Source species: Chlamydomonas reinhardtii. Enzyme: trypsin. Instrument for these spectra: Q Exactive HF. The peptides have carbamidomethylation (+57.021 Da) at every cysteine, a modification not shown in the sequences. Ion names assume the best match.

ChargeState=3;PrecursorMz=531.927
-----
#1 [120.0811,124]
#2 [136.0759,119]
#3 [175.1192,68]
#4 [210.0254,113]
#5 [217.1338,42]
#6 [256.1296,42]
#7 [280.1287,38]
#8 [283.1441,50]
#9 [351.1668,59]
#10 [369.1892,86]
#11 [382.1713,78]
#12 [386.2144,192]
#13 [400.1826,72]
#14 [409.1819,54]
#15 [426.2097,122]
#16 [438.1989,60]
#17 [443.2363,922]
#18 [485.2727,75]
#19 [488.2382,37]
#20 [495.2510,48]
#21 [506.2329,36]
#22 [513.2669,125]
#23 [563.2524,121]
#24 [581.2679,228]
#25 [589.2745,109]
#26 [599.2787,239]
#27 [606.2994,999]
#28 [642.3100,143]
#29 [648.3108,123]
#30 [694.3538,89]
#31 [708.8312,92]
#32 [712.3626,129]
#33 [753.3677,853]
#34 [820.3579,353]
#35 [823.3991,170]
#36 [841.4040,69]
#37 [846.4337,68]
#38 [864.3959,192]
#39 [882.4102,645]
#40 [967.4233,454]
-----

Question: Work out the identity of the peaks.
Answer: y1 +R at 175.1192; y3 +PN at 386.2144; y4 +G at 443.2363; y5 +Y at 606.2994; y6 +F at 753.3677; y7 +E at 882.4102; b7 at 599.2787; b8 +I at 712.3626; b9 +E at 841.4040; y3-NH3 at 369.1892; y4-NH3 at 426.2097; y5-NH3 at 589.2745; y7-H2O at 864.3959; b3-NH3 at 280.1287; b4-NH3 at 351.1668; b5-NH3 at 438.1989; b7-H2O at 581.2679; b8-H2O at 694.3538; b9-H2O at 823.3991; int. PAS at 256.1296; int. PASSG at 400.1826; int. PASSGI at 513.2669; F immonium at 120.0811; Y immonium at 136.0759

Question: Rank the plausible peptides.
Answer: QAPASSGIEFYGPNR - 99%

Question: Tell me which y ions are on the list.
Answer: y1, y3, y4, y5, y6 and y7.

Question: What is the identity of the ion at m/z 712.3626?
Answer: The identity of the m/z 712.3626 peak is b8: the first 8 residues (QAPASSGI), charge 1+.

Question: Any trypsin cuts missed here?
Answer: There are none.

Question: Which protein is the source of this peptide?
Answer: Chlorophyll a-b binding protein, chloroplastic (LhcII-1.3, Q93WL4), residues 31 to 45.